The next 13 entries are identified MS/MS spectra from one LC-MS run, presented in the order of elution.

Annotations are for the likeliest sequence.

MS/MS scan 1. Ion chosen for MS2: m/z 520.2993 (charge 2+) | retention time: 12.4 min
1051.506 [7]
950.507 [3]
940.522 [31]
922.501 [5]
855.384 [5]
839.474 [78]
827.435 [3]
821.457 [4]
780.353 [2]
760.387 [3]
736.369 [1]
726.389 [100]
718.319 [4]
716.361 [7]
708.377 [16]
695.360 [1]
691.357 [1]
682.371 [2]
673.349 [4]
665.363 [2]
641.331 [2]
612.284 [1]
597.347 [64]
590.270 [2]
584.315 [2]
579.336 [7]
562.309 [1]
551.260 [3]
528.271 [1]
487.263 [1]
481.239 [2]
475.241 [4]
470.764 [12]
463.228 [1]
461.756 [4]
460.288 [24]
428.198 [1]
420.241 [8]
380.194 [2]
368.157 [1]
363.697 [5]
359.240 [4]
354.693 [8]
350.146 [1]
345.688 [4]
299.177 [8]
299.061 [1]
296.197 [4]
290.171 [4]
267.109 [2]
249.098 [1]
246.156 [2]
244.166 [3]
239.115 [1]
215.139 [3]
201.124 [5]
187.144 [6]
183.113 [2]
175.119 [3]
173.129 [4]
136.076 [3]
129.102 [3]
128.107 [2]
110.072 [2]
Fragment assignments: {"175.119": "y1", "246.156": "y2", "487.263": "y5", "584.315": "y6", "641.331": "y7", "827.435": "y9", "940.522": "y10", "470.764": "y10++", "461.756": "y10-H2O++"}
Candidates, best first:
1) VLVSGPGPSAR - fairly high

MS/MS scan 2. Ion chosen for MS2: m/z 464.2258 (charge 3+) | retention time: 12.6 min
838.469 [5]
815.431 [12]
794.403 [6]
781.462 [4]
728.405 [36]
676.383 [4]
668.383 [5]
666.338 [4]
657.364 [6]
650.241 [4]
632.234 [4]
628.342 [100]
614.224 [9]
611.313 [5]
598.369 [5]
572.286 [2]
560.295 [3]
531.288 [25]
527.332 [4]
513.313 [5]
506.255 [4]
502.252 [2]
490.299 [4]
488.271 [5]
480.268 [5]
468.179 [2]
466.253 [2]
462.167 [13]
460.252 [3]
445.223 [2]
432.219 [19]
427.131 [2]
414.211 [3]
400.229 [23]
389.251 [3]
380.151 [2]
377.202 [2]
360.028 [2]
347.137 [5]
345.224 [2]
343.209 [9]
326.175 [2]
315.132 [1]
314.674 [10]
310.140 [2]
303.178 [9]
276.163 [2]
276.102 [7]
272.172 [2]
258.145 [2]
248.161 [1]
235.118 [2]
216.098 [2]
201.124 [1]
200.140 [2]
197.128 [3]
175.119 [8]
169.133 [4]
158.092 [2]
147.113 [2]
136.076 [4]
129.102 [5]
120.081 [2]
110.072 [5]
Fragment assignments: {"175.119": "y1", "303.178": "y2", "432.219": "y3", "531.288": "y4", "628.342": "y5", "314.674": "y5++", "276.102": "b2", "347.137": "b3", "462.167": "b4", "650.241": "b6", "158.092": "y1-NH3", "414.211": "y3-H2O", "611.313": "y5-NH3", "632.234": "b6-H2O", "169.133": "internal-PV-CO", "197.128": "internal-PV", "315.132": "internal-QAD"}
Candidates, best first:
1) M[+15.9949]QADSTLPVEQR - high

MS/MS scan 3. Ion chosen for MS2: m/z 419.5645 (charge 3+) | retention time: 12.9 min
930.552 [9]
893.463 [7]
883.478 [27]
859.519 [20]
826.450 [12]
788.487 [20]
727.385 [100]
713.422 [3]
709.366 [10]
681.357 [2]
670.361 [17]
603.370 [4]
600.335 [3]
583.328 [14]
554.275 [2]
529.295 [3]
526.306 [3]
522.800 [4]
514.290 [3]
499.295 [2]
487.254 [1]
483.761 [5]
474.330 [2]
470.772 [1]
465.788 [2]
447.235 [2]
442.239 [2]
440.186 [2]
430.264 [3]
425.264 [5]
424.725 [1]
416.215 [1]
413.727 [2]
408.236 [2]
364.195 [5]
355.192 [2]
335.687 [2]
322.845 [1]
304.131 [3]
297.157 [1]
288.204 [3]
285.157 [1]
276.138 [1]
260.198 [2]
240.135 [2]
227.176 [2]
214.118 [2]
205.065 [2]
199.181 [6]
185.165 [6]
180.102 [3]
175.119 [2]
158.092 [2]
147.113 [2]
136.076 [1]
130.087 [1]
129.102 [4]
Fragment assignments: {"175.119": "y1", "288.204": "y2", "425.264": "y3", "526.306": "y4", "583.328": "y5", "670.361": "y6", "335.687": "y6++", "727.385": "y7", "364.195": "y7++", "826.450": "y8", "413.727": "y8++", "883.478": "y9", "442.239": "y9++", "227.176": "b2", "158.092": "y1-NH3", "408.236": "y3-NH3", "709.366": "y7-H2O", "355.192": "y7-H2O++", "199.181": "a2", "205.065": "internal-M[+15.9949]G", "214.118": "internal-GVG", "304.131": "internal-M[+15.9949]GV"}
Candidates, best first:
1) LLM[+15.9949]GVGSGTHIR - high
Probably co-isolated: LVNAAGKETLIK (3+), giving y1 147.113, y2 260.198, y4 474.330, y5 603.370, y7 788.487, y8 859.519

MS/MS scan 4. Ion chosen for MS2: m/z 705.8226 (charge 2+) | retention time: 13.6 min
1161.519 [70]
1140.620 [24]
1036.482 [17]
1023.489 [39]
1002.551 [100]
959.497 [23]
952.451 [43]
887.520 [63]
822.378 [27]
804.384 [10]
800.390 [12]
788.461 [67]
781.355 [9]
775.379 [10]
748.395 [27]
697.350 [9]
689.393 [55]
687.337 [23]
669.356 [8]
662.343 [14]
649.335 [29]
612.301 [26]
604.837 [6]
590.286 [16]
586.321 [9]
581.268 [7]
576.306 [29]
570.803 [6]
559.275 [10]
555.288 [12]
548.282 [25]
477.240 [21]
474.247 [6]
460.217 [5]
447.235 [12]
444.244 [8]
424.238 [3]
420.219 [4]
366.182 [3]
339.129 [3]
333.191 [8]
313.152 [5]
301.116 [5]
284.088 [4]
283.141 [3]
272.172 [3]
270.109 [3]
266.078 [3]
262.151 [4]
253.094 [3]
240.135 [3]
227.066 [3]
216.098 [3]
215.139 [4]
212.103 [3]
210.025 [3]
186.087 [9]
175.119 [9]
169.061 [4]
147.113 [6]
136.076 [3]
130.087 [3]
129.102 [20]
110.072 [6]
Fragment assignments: {"147.113": "y1", "333.191": "y2", "447.235": "y3", "548.282": "y4", "649.335": "y5", "748.395": "y6", "952.451": "y8", "1023.489": "y9", "186.087": "b2", "301.116": "b3", "129.102": "y1-H2O", "130.087": "y1-NH3", "959.497": "y9-CH4SO", "169.061": "b2-NH3", "284.088": "b3-NH3", "216.098": "internal-SAG"}
Candidates, best first:
1) GQDSAGM[+15.9949]VTTNWK - high

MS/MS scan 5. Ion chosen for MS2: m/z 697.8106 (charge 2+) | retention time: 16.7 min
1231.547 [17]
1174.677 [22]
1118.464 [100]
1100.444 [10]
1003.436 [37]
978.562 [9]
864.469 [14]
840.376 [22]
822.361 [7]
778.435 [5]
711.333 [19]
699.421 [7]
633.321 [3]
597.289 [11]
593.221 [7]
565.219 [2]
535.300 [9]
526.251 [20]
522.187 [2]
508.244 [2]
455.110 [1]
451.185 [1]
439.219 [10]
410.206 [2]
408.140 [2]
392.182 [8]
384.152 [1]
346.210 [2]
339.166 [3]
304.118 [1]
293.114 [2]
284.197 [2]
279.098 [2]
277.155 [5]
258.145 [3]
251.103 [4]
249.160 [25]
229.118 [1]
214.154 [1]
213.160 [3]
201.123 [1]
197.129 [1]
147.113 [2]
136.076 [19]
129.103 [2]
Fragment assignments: {"147.113": "y1", "439.219": "y3", "526.251": "y4", "597.289": "y5", "711.333": "y6", "840.376": "y7", "1003.436": "y8", "1118.464": "y9", "1231.547": "y10", "277.155": "b2", "392.182": "b3", "129.103": "y1-H2O", "258.145": "y2-H2O", "508.244": "y4-H2O", "822.361": "y7-H2O", "1100.444": "y9-H2O", "249.160": "a2", "201.123": "internal-LD-CO", "229.118": "internal-LD", "251.103": "internal-SY", "279.098": "internal-DY", "293.114": "internal-YE", "408.140": "internal-DYE", "451.185": "internal-ASYE", "522.187": "internal-DYEN", "136.076": "Y immonium"}
Candidates, best first:
1) YLDYENASYEK - high

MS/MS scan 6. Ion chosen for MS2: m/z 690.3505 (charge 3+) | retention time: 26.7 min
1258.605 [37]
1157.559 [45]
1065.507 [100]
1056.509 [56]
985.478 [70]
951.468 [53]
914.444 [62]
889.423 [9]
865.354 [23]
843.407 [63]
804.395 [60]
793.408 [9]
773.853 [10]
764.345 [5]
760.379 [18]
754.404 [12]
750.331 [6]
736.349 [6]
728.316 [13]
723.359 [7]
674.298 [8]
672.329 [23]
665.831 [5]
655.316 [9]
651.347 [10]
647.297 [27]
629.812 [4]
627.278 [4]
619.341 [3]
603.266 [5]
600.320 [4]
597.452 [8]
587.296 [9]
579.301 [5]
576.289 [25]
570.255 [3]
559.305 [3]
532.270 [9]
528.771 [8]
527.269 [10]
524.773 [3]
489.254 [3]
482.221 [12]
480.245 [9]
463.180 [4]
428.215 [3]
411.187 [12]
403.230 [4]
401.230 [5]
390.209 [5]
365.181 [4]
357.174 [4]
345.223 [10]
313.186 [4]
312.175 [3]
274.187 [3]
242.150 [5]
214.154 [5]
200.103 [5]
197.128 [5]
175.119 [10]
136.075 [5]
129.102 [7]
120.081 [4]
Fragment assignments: {"175.119": "y1", "390.209": "y4", "527.269": "y5", "655.316": "y6", "843.407": "y8", "914.444": "y9", "985.478": "y10", "1056.509": "y11", "528.771": "y11++", "1157.559": "y12", "1258.605": "y13", "629.812": "y13++", "242.150": "b2", "313.186": "b3", "428.215": "b4", "411.187": "b4-NH3", "482.221": "b5-NH3", "651.347": "b7-H2O", "723.359": "b8-NH3", "793.408": "b9-H2O", "214.154": "a2", "357.174": "internal-ADAV"}
Candidates, best first:
1) QLADAVAAATTAAASTQHGTGR - high

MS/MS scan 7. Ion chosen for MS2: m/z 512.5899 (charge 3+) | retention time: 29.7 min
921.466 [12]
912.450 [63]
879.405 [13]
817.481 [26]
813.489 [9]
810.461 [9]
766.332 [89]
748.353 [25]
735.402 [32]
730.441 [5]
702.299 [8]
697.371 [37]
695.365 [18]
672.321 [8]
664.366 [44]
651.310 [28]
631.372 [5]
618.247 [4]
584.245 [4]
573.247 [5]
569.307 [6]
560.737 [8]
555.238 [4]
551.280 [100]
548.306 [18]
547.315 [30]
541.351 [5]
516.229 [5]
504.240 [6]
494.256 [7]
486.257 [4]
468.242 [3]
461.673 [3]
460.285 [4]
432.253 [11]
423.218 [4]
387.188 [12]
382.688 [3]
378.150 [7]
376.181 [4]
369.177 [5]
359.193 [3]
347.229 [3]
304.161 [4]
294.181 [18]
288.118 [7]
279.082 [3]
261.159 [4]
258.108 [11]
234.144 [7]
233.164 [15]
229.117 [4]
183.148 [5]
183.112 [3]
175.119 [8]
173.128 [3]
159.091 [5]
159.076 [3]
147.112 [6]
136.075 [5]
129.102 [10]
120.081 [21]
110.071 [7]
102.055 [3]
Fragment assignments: {"147.112": "y1", "294.181": "y2", "423.218": "y3", "494.256": "y4", "551.280": "y5", "664.366": "y6", "735.402": "y7", "921.466": "y9", "387.188": "b4", "486.257": "b5", "672.321": "b7", "129.102": "y1-H2O", "369.177": "b4-H2O", "468.242": "b5-H2O", "359.193": "a4", "258.108": "internal-GEA", "288.118": "internal-SAE", "102.055": "E immonium", "120.081": "F immonium"}
Candidates, best first:
1) VSAEVEGEALGAEFK - high

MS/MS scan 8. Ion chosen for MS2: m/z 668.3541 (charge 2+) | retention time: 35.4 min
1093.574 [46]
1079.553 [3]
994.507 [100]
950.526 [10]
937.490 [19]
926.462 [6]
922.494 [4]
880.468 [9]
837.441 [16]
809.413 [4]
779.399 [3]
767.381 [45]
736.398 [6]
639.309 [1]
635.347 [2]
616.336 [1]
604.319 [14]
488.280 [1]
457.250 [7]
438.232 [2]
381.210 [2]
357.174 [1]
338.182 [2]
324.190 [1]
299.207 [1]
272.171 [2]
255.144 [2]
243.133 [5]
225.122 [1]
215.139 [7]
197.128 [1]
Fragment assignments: {"488.280": "y4", "635.347": "y5", "736.398": "y6", "837.441": "y7", "950.526": "y8"}
Candidates, best first:
1) AANELTTFAELR - fairly high

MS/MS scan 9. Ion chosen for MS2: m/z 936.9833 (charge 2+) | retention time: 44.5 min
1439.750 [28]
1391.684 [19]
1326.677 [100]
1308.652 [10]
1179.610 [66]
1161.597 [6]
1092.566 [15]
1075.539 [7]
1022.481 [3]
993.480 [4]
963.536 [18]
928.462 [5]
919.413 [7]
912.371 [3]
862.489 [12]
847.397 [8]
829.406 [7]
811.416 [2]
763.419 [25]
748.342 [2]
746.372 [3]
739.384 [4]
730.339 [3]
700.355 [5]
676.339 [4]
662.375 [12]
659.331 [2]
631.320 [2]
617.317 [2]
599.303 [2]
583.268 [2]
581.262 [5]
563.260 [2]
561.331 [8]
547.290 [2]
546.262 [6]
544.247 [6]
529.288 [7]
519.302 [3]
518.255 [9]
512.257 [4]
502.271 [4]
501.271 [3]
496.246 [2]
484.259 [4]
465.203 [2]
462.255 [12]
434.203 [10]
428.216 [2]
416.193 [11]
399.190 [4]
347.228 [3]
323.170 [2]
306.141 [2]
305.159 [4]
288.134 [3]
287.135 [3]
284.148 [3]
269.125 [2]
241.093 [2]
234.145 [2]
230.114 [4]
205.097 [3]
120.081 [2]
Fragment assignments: {"234.145": "y2", "347.228": "y3", "462.255": "y4", "662.375": "y6", "763.419": "y7", "862.489": "y8", "963.536": "y9", "1179.610": "y11", "1326.677": "y12", "1439.750": "y13", "205.097": "b2", "306.141": "b3", "434.203": "b4", "547.290": "b5", "1161.597": "y11-H2O", "288.134": "b3-H2O", "416.193": "b4-H2O", "676.339": "b6-H2O", "928.462": "precursor-NH3++", "230.114": "internal-TQ", "269.125": "internal-GTQ-H2O", "287.135": "internal-GTQ", "120.081": "F immonium"}
Candidates, best first:
1) FGTQIFSETVTTVDLSK - high

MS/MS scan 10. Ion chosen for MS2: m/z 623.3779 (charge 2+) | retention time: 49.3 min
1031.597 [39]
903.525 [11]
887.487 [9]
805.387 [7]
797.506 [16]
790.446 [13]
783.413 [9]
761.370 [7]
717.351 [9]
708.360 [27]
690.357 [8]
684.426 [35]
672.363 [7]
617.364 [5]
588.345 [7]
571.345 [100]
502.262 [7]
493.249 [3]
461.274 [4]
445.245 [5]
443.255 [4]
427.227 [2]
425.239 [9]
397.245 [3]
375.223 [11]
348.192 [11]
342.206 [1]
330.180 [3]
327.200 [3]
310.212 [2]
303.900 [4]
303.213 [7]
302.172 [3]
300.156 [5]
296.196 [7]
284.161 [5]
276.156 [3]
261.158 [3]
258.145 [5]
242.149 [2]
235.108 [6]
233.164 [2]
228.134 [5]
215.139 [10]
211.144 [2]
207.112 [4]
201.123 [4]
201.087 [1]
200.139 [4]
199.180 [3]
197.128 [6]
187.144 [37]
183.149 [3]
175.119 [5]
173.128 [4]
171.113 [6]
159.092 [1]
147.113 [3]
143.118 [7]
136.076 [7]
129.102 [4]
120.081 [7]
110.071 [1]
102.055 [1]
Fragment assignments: {"147.113": "y1", "276.156": "y2", "375.223": "y3", "571.345": "y5", "684.426": "y6", "797.506": "y7", "1031.597": "y9", "215.139": "b2", "302.172": "b3", "129.102": "y1-H2O", "258.145": "y2-H2O", "197.128": "b2-H2O", "284.161": "b3-H2O", "187.144": "a2", "173.128": "internal-LS-CO", "183.149": "internal-IP-CO", "201.123": "internal-LS", "207.112": "internal-SF-CO", "211.144": "internal-IP", "233.164": "internal-FL-CO", "235.108": "internal-SF", "261.158": "internal-FL", "296.196": "internal-PVV", "310.212": "internal-IPV", "330.180": "internal-LSF-H2O", "348.192": "internal-LSF", "425.239": "internal-PVVE", "461.274": "internal-LSFL", "102.055": "E immonium", "120.081": "F immonium"}
Candidates, best first:
1) TLSFLIPVVEK - high

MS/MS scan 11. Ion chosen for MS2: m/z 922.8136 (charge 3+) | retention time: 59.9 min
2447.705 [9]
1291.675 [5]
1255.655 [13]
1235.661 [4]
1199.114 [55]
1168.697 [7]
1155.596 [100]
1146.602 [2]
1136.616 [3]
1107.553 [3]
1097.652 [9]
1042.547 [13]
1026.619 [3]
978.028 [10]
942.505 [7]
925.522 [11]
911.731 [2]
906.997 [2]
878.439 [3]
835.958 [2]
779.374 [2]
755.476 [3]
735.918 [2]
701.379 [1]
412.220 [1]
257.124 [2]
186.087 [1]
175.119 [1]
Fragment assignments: {"175.119": "y1", "735.918": "y13++", "835.958": "y15++", "906.997": "y17++", "942.505": "y18++", "978.028": "y19++", "1042.547": "y20++", "1155.596": "y22++", "1199.114": "y23++", "1255.655": "y24++", "186.087": "b2", "257.124": "b3", "1146.602": "y22-H2O++"}
Candidates, best first:
1) GQALSPEEAAAAAEALLRPTLTSDLDR - fairly high

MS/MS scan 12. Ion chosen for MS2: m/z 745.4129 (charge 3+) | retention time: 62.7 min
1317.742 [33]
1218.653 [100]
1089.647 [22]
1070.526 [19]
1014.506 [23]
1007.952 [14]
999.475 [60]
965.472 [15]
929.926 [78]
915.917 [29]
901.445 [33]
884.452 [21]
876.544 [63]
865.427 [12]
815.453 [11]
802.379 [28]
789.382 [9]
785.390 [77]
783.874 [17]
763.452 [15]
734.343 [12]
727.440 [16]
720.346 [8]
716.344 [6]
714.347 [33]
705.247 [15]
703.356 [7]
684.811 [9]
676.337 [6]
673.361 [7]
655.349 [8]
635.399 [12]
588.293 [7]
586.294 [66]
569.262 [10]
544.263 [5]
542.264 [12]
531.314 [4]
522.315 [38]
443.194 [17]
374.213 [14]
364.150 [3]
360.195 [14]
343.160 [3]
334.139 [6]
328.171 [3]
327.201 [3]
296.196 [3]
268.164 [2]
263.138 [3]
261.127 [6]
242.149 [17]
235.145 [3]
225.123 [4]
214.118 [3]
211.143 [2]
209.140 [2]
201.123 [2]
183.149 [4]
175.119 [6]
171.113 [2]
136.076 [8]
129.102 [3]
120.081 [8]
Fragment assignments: {"175.119": "y1", "522.315": "y4", "635.399": "y5", "763.452": "y6", "876.544": "y7", "1089.647": "y9", "1317.742": "y11", "242.149": "b2", "225.123": "b2-NH3", "136.076": "Y immonium"}
Candidates, best first:
1) LQVAAAAEYVENVLQLPLHR - fairly high

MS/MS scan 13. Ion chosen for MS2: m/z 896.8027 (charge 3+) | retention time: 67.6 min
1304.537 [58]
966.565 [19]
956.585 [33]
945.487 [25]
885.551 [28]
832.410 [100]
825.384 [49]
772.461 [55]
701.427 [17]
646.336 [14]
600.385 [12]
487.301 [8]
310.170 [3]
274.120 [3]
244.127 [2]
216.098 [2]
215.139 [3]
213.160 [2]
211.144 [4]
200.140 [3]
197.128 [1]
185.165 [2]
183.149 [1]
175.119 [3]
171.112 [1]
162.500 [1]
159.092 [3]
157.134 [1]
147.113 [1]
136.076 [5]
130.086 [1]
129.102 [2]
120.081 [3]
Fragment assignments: {"175.119": "y1", "487.301": "y4", "600.385": "y5", "701.427": "y6", "772.461": "y7", "885.551": "y8", "956.585": "y9", "136.076": "Y immonium"}
Candidates, best first:
1) GNYPLLIM[+15.9949]AEDIEQEALATLVVNR - fairly high

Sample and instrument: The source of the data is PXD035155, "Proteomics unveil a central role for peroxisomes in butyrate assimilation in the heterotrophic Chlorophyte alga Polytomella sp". This sample is of Polytomella sp. SAG 198.80 origin. Recorded for this sample: strain: SAG 198.80; material: cells; medium: HBP medium with butyrate (1 gC/L); time: exponential growth phase. Digestion was done with trypsin. Acquired on Q Exactive HF.